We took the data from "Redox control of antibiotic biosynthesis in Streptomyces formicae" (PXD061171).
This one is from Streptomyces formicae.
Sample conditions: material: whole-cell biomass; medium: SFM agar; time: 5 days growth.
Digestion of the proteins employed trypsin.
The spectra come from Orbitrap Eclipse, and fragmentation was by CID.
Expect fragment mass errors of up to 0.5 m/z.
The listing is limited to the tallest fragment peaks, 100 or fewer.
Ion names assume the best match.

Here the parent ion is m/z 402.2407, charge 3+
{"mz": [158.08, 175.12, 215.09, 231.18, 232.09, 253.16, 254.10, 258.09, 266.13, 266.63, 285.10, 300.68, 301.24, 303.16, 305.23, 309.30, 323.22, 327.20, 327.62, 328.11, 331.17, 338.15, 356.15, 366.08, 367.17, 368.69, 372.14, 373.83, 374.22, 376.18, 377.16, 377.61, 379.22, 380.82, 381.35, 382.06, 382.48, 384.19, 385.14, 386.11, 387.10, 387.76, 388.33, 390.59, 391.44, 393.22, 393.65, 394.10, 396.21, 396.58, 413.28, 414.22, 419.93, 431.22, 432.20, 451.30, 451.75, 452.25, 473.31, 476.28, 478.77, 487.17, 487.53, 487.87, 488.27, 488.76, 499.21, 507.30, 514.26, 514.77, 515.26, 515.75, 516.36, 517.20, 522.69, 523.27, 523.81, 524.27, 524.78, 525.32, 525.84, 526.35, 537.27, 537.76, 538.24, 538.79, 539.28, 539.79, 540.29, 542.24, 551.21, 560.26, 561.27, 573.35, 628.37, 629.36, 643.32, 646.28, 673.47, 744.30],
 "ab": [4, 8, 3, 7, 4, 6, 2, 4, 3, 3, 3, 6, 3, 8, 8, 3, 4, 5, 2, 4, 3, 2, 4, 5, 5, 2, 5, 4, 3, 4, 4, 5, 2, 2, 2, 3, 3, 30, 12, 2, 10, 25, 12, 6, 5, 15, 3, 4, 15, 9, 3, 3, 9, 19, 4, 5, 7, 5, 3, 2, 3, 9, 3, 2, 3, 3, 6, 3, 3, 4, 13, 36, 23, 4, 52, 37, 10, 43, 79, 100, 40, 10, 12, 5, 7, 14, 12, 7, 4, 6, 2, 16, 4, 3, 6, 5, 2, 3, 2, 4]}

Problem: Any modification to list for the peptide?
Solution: Yes. To report: a TMTpro tag on the N-terminus.

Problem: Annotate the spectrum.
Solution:
  515.75 b7++
  387.76 b4++
  431.22 y4
  560.26 y5
  396.21 p-H2O+++
  515.26 b2-NH3
  487.17 b6++
  175.12 y1
  303.16 y3
  561.27 y5 13C
  432.20 y4 13C
  744.30 y7

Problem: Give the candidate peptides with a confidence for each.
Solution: [+304.2071]-RAIEQAGR
Match confidence: 99%
Other possibilities: none

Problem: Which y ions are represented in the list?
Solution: y1, y3, y4, y5 and y7.

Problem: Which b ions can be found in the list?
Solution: b4, b6 and b7.

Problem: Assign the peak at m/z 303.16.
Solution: The identity of the m/z 303.16 peak is y3: the last 3 residues (AGR), charge 1+.